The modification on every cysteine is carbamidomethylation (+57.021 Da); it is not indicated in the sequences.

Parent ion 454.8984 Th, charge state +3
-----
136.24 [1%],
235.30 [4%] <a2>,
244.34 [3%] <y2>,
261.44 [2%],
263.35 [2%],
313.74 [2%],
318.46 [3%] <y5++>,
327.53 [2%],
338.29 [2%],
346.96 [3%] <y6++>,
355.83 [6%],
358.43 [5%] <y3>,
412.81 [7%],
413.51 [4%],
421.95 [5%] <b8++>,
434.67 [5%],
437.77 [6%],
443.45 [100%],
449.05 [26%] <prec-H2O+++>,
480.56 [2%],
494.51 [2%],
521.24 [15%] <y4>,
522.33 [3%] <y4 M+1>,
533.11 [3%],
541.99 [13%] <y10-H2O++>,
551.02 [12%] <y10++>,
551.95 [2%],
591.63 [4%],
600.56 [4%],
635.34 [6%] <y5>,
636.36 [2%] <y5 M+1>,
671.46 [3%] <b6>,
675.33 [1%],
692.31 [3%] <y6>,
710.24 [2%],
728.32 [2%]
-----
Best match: YVHIGTGNYNPK [99%]
Elemental formula: C62H91N17O18
Calculated monoisotopic mass: 1361.6728 Da
Precursor mass error: +0.4 ppm
Protein match: Polyphosphate kinase (ppk1, A0ABT6EW69)

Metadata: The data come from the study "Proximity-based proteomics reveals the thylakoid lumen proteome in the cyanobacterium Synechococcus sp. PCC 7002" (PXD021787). Species listed for the study: Synechococcus sp. and Picosynechococcus sp. PCC 7002. The sample: strain: PCC 7002; material: cells; medium: A+ medium, 37 °C, continuous light; treatment: biotin-phenol 2.5 mM 30 min then H2O2 10 mM 1 min (APEX2 labelling); extract: streptavidin enrichment of biotinylated proteins, on-bead trypsin digest. Proteins were proteolysed with trypsin. Note that the instrument was Q Exactive HF-X. Fragments were measured at unit resolution, so match them within 0.5 m/z.